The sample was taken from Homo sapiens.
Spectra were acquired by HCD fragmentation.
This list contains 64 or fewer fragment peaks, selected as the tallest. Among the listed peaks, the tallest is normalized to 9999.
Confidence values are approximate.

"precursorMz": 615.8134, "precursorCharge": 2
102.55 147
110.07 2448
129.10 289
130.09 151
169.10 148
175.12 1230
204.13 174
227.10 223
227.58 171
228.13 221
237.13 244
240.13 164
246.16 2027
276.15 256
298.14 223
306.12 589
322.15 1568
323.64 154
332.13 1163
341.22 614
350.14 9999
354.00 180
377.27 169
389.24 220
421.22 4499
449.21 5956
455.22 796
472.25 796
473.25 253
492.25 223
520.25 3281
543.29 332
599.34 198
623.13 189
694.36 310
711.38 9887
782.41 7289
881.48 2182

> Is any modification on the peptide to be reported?
Yes. The peptide carries the following: cyclisation to pyroglutamate on the N-terminus.

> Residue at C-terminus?
Arginine, symbol R.

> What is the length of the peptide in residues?
12 residues long.

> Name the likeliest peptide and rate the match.
[-17.0265]-QTHVAPAAPEAR, 0.99

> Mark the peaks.
imm. H: 110.07
internal AP: 169.10
y1: 175.12
internal PE: 227.10
internal HV: 237.13
internal APA: 240.13
y2: 246.16
internal APE: 298.14
a3: 322.15
b3-H2O: 332.13
b3: 350.14
a4: 421.22
b4: 449.21
y4-NH3: 455.22
y4: 472.25
a5: 492.25
b5: 520.25
y5: 543.29
y7-NH3: 694.36
y7: 711.38
y8: 782.41
y9: 881.48

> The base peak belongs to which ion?
The peak at m/z 350.14 is b3: the first 3 residues (QTH), charge 1+.

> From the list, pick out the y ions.
y1, y2, y4, y5, y7, y8 and y9.

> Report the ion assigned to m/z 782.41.
It is y8 at m/z 782.41: the last 8 residues (APAAPEAR), charge 1+.